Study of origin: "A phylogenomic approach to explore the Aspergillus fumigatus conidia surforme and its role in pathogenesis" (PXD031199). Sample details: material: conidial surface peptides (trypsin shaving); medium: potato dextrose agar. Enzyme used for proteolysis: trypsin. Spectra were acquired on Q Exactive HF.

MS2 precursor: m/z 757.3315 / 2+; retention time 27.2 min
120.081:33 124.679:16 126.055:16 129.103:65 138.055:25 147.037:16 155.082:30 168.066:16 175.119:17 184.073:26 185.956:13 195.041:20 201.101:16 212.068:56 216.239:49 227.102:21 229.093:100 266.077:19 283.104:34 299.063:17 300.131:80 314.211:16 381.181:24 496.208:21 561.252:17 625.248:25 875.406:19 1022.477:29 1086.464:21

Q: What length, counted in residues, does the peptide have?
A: The peptide has 13 residues.

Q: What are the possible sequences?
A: NNAQFTNVEDM[Oxidation]SK
Estimated probability: 99%

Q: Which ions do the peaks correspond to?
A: 120.08 [imm F] | 129.10 [y1-H2O+] | 201.10 [a2+] | 212.07 [b2-NH3+] | 229.09 [b2+] | 283.10 [b3-NH3+] | 300.13 [b3+] | 381.18 [y3+] | 496.21 [y4+] | 561.25 [y5-CH4SO+] | 625.25 [y5+] | 875.41 [y8-CH4SO+] | 1022.48 [y9-CH4SO+] | 1086.46 [y9+]

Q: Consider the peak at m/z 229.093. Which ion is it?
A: You are looking at b2+ at m/z 229.093, which corresponds to the first 2 residues (NN), charge 1+.

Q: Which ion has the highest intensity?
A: m/z 229.093: b2+, the first 2 residues (NN), charge 1+.

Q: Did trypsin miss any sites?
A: There are none.

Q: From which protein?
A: Yeast cell wall synthesis Kre9/Knh1-like N-terminal domain-containing protein (IFM46972_05641, A0A8H3NZ62, Aspergillus udagawae), residues 171 to 183; number of other genes with the same peptide: 4.